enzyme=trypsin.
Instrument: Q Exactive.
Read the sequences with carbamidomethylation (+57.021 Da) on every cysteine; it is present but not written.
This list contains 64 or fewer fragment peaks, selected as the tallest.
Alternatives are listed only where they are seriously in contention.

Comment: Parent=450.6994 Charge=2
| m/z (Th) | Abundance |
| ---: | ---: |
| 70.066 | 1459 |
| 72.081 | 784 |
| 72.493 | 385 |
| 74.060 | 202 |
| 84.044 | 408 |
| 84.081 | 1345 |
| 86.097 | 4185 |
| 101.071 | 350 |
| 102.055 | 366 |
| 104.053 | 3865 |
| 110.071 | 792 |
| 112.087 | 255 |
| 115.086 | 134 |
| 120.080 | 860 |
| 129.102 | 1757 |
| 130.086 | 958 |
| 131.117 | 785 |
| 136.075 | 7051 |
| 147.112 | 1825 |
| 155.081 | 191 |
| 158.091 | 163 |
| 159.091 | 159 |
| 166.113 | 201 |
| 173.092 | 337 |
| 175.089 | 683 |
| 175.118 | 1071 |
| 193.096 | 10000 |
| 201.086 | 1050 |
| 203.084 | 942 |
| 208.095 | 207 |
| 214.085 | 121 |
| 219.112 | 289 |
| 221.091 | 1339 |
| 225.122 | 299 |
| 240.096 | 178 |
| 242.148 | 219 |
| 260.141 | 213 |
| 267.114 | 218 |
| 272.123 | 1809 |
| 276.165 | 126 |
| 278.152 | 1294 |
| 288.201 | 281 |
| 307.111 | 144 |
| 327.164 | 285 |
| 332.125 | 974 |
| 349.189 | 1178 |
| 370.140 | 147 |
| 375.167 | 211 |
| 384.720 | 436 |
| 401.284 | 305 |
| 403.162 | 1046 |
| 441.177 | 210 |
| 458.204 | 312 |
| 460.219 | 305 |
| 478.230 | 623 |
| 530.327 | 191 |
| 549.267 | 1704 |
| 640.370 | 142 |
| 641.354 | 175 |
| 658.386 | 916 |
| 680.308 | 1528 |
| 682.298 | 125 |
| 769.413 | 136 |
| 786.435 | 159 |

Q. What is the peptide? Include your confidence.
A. GYMAEAMK (99%)

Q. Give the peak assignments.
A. y1 147.112, y2 278.152, y3 349.189, y4 478.230, y5 549.267, y6 680.308, b2 221.091, y1-H2O 129.102, y1-NH3 130.086, y2-H2O 260.141, y4-H2O 460.219, a2 193.096, internal-AE-CO 173.092, internal-MA-CO 175.089, internal-AE 201.086, internal-MA 203.084, internal-AEA 272.123, internal-MAE 332.125, internal-MAEA 403.162, Imm-E-H2O 84.044, Imm-K-NH3 84.081, Imm-E 102.055, Imm-M 104.053, Imm-Y 136.075